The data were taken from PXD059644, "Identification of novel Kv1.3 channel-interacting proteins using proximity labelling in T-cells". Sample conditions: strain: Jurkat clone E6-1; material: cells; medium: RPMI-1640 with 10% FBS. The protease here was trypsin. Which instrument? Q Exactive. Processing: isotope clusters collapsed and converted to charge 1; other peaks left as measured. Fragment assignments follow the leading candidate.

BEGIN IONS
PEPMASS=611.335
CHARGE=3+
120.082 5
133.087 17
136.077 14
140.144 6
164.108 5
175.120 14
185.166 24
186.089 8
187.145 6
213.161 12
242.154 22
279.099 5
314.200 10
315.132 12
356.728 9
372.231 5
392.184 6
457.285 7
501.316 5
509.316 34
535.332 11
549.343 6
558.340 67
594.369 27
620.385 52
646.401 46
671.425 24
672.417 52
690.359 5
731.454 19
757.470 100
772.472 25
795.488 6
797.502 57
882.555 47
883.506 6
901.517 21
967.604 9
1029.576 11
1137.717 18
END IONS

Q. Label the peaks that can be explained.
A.
175.12  y1 +R
501.32  y4 +QVV
558.34  y5 +G
671.43  y6 +L
772.47  y7 +T
901.52  y8 +E
1029.58  y9 +Q
213.16  b2 +LV
883.51  y8-18
185.17  a2
315.13  int. AQD
392.18  int. DYL
136.08  imm Y

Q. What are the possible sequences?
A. LVAQDYLQETLGQVVR
Est. probability: 99%
Alternative assignments: n/a

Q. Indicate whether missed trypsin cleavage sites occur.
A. None present.

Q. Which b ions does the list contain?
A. b2.

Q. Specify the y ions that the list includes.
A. y1, y4, y5, y6, y7, y8 and y9.

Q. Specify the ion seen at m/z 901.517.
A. m/z 901.517 is identified as y8, representing the last 8 residues (ETLGQVVR), charge 1+.